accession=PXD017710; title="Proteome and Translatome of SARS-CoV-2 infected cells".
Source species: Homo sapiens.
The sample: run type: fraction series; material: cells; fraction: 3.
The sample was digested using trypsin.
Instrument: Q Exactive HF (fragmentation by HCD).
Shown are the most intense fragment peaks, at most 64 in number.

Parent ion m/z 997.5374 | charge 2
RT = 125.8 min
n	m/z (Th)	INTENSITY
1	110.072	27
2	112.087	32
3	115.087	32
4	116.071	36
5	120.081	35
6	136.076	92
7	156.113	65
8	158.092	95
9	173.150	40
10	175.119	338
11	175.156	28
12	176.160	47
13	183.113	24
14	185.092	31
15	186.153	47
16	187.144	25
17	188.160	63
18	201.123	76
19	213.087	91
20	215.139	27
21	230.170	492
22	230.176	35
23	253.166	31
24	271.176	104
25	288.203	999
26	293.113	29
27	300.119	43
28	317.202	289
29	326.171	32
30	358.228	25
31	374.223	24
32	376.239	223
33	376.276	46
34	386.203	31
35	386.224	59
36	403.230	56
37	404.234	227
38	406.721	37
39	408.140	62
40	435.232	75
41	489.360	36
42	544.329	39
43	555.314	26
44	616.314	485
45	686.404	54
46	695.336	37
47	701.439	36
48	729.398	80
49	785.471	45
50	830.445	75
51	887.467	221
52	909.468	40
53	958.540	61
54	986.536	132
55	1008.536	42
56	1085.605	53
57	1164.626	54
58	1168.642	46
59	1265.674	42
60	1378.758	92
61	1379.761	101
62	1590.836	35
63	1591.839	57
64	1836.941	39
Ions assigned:
- imm(R-NH3), 112.09
- imm(Y), 136.08
- y1-NH3, 158.09
- y1, 175.12
- internal VT-H2O, 183.11
- internal SP, 185.09
- internal LT-CO, 187.14
- internal VT, 201.12
- internal PD, 213.09
- internal LT, 215.14
- whole tag, 230.17
- y2-NH3, 271.18
- y2, 288.20
- internal YE, 293.11
- internal SPD, 300.12
- b1, 317.20
- internal PDL, 326.17
- a2, 376.24
- y3-NH3, 386.20
- b2-H2O, 386.22
- y3, 403.23
- b2, 404.23
- internal YED, 408.14
- b4, 616.31
- y5, 695.34
- b5, 729.40
- b6, 830.45
- b7, 887.47
- y7, 909.47
- a8, 958.54
- b8, 986.54
- y8, 1008.54
- b9, 1085.61
- y10, 1164.63
- b10-H2O, 1168.64
- y11, 1265.67
- y12, 1378.76
- y12 isotope, 1379.76
- y14, 1590.84
- b13, 1591.84
Candidates:
* [+229.1629]-SSPDLTGVVTIYEDLR [99%]
Modified residues: a TMT 6/10/11-plex tag on the N-terminus
Calculated mass: 1993.0571 Da
Explained intensity: 84%
From protein: Target of Myb1 membrane trafficking protein (TOM1, O60784)
Position in protein: 130-145
Precursor neutral mass: 1993.060 Da